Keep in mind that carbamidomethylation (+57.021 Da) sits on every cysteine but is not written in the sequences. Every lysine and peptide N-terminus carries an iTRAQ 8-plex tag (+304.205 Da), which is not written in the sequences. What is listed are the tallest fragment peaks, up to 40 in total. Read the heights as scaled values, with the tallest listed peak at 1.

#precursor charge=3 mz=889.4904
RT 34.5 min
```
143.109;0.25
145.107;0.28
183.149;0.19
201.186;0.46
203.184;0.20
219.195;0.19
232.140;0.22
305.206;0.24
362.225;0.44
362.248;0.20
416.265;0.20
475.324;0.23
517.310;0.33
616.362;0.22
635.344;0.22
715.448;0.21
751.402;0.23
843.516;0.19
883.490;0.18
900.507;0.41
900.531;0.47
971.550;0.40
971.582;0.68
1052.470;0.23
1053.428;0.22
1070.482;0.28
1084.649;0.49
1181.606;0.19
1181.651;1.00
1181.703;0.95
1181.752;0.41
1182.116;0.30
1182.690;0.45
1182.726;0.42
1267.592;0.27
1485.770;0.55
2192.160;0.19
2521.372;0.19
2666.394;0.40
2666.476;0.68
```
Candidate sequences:
  GLCGSCNKPIAGQVVTALGR - 0.99
Modifications: only the fixed ones
Precursor error: -4.6 ppm
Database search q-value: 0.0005
Observed mass: 2665.449 Da
Stretches of unproven order: G1-L2, G4-K8, A17-L18, G19-R20
Assignments: y2 (232.140), y4 (416.265), b2 (475.324), y5 (517.310), b3 (635.344), y7 (715.448), y8 (843.516), precursor-H2O+++ (883.490), y9 (900.531), y10 (971.550), y11 (1084.649), y12 (1181.703), b8 (1485.770), y18 (2192.160), precursor (2666.476)

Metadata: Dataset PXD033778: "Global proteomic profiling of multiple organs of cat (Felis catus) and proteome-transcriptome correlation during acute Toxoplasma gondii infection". Sample from Felis catus. Protein cleavage by trypsin. The instrument was TripleTOF 5600.